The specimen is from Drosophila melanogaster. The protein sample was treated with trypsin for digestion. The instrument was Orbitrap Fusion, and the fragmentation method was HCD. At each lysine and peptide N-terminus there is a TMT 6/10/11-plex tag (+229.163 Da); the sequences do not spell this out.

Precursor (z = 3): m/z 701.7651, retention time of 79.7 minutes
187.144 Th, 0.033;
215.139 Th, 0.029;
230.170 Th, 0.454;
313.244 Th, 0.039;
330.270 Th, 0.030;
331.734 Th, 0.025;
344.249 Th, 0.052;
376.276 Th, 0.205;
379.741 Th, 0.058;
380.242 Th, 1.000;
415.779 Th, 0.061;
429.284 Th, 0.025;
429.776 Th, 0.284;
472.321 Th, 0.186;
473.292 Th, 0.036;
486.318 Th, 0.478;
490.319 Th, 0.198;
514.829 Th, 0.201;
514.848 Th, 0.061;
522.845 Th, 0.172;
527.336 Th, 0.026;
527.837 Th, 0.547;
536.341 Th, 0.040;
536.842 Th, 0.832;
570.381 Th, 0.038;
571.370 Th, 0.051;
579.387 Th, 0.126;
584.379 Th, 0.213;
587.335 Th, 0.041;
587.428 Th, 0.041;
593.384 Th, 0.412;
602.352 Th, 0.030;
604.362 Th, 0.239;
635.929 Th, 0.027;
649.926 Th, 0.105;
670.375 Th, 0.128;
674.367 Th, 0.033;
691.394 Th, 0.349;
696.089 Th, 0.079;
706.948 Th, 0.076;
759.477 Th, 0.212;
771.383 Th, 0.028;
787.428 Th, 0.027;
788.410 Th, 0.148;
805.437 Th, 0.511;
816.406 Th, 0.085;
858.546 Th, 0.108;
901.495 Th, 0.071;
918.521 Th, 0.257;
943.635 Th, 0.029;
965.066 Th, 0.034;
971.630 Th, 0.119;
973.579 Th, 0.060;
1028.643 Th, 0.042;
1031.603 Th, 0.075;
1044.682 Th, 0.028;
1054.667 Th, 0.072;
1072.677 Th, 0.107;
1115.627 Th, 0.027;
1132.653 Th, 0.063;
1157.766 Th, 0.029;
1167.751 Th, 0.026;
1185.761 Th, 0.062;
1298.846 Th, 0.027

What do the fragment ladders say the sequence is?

At charge 3+, a precursor m/z of 701.7651 gives a neutral mass of 2102.273 Da.

Reading the y ions from the C-terminus, with water plus a proton (19.018) as the start:
y1 376.276: +357.258 = K(+229.16)
y2 490.319: +114.043 = N
y3 604.362: +114.043 = N
y4 691.394: +87.032 = S
y5 805.437: +114.043 = N
y6 918.521: +113.084 = L/I
y7 1031.603: +113.082 = L/I
y8 1132.653: +101.050 = T
Gap between the last y ion and the whole peptide (MH+): 970.63 = a gap, left open

Beginning at a proton (1.007), read the b ions from the N-terminus:
b1 587.428: +586.421 = K(+229.16) with the terminal +229.16
b3 759.477: +172.049 = a gap (could be D + G, in either order)
b4 858.546: +99.069 = V
b5 971.630: +113.084 = L/I
b6 1072.677: +101.047 = T
b7 1185.761: +113.084 = L/I
b8 1298.846: +113.085 = L/I

Result: K[172.049 Da]VLTLLNSNNK, incomplete where a mass is shown. Read L as L or I.

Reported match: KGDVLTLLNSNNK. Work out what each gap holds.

172.049 = GD (calculated 172.048)
Calculated mass 2102.267 Da; observed 2102.273 Da.

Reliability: very high, 99%
Annotated peaks: 187.144 [internal LT-CO], 215.139 [internal LT], 230.170 [whole tag], 376.276 [y1], 380.242 [b3^2+], 429.776 [b4^2+], 473.292 [y2-NH3], 486.318 [b5^2+], 490.319 [y2], 527.837 [b6-H2O^2+], 536.842 [b6^2+], 584.379 [b7-H2O^2+], 587.335 [y3-NH3], 587.428 [b1], 593.384 [b7^2+], 604.362 [y3], 649.926 [b8^2+], 674.367 [y4-NH3], 691.394 [y4], 696.089 [precursor-NH3^3+], 706.948 [b9^2+], 759.477 [b3], 787.428 [y5-H2O], 788.410 [y5-NH3], 805.437 [y5], 858.546 [b4], 901.495 [y6-NH3], 918.521 [y6], 943.635 [a5], 971.630 [b5], 1031.603 [y7], 1044.682 [a6], 1054.667 [b6-H2O], 1072.677 [b6], 1115.627 [y8-NH3], 1132.653 [y8], 1157.766 [a7], 1167.751 [b7-H2O], 1185.761 [b7], 1298.846 [b8]